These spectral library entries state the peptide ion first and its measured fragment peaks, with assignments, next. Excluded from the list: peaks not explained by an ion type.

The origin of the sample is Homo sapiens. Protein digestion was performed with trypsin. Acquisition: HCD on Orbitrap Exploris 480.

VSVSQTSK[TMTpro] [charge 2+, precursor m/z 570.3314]
159.113 | 338 [a2]
169.097 | 112 [b2-H2O]
187.107 | 536 [b2]
216.098 | 312 [SQ internal]
256.129 | 125 [SVS-H2O internal]
268.165 | 255 [b3-H2O]
274.139 | 93 [SVS internal]
286.177 | 64 [b3]
299.135 | 81 [SQT-H2O internal]
305.214 | 411 [intact tag]
317.145 | 85 [SQT internal]
375.226 | 164 [y4-H2O²⁺]
418.743 | 117 [y5-H2O²⁺]
451.319 | 539 [y1]
538.350 | 883 [y2]
561.326 | 74 [precursor-H2O²⁺]
639.398 | 1000 [y3]
750.430 | 213 [y4-NH3]
767.456 | 159 [y4]
836.479 | 142 [y5-H2O]
837.464 | 84 [y5-NH3]
854.490 | 492 [y5]
Reliability: very high, 99%

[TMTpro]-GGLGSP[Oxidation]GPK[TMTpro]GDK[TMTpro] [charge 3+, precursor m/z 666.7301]
305.214 | 654 [intact tag]
362.235 | 304 [b1]
419.256 | 268 [b2]
451.319 | 1000 [y1]
504.346 | 211 [a3]
532.340 | 390 [b3]
576.863 | 222 [y5²⁺]
589.362 | 439 [b4]
623.367 | 534 [y3]
648.398 | 304 [a5]
658.384 | 194 [b5-H2O]
661.898 | 625 [y7²⁺]
676.393 | 916 [b5]
688.411 | 179 [b9²⁺]
733.925 | 221 [y9²⁺]
774.435 | 305 [b11²⁺]
818.978 | 116 [y11²⁺]
846.463 | 320 [b7]
872.479 | 219 [P[Oxidation]GPK[TMTpro]GD internal]
1209.747 | 130 [y6]
1322.794 | 256 [y7]
Reliability: high, 90%

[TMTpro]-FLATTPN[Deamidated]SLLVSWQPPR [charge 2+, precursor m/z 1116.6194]
120.081 | 369 [imm. F]
159.091 | 130 [imm. W]
175.119 | 245 [y1]
201.123 | 63 [SL internal]
226.118 | 53 [QP internal]
255.145 | 81 [y2-NH3]
305.214 | 403 [intact tag]
352.197 | 197 [y3-NH3]
369.224 | 250 [y3]
424.287 | 215 [a1]
452.282 | 758 [b1]
497.282 | 58 [y4]
565.366 | 407 [b2]
608.409 | 57 [a3]
636.403 | 424 [b3]
719.439 | 104 [b4-H2O]
737.452 | 226 [b4]
770.393 | 142 [y6]
810.505 | 73 [a5]
820.487 | 154 [b5-H2O]
838.500 | 243 [b5]
982.543 | 65 [y8]
1050.582 | 84 [b7]
1108.114 | 126 [precursor-NH3²⁺]
1182.661 | 1000 [y10]
1279.680 | 75 [y11-H2O]
1280.677 | 79 [y11-H2O 13C]
1297.692 | 199 [y11]
1298.692 | 227 [y11 13C]
1394.741 | 352 [y12]
1395.744 | 589 [y12 13C]
1596.835 | 90 [y14]
1667.871 | 62 [y15]
Reliability: very high, 99%

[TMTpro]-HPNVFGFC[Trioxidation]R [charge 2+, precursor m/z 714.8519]
110.071 | 87 [imm. H]
112.087 | 36 [imm. R-NH3]
120.081 | 74 [imm. F]
157.108 | 20 [y1-H2O]
158.092 | 55 [y1-NH3]
175.119 | 1000 [y1]
212.103 | 25 [PN internal]
305.214 | 156 [intact tag]
311.171 | 28 [PNV internal]
326.112 | 389 [y2]
414.278 | 224 [a1]
442.273 | 580 [b1]
473.180 | 116 [y3]
530.202 | 257 [y4]
653.368 | 125 [b3]
677.270 | 217 [y5]
724.442 | 85 [a4]
752.437 | 138 [b4]
776.338 | 28 [y6]
871.510 | 32 [a5]
899.505 | 72 [b5]
956.525 | 47 [b6]
970.406 | 30 [y8-NH3]
987.433 | 188 [y8]
1075.604 | 37 [a7]
1103.596 | 66 [b7]
Reliability: high, 90%

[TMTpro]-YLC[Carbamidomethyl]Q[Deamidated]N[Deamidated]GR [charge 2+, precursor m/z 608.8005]
112.087 | 40 [imm. R-NH3]
136.075 | 32 [imm. Y]
158.092 | 86 [y1-NH3]
175.119 | 188 [y1]
215.113 | 60 [y2-NH3]
232.140 | 1000 [y2]
290.080 | 22 [C[Carbamidomethyl]Q[Deamidated] internal]
305.214 | 81 [intact tag]
329.156 | 59 [y3-H2O]
330.140 | 39 [y3-NH3]
347.167 | 147 [y3]
375.164 | 43 [y6²⁺]
440.282 | 36 [a1]
468.277 | 111 [b1]
581.360 | 69 [b2]
619.213 | 25 [y5-NH3]
713.397 | 22 [a3]
741.393 | 41 [b3]
749.323 | 37 [y6]
870.433 | 56 [b4]
985.460 | 101 [b5]
Reliability: very high, 99%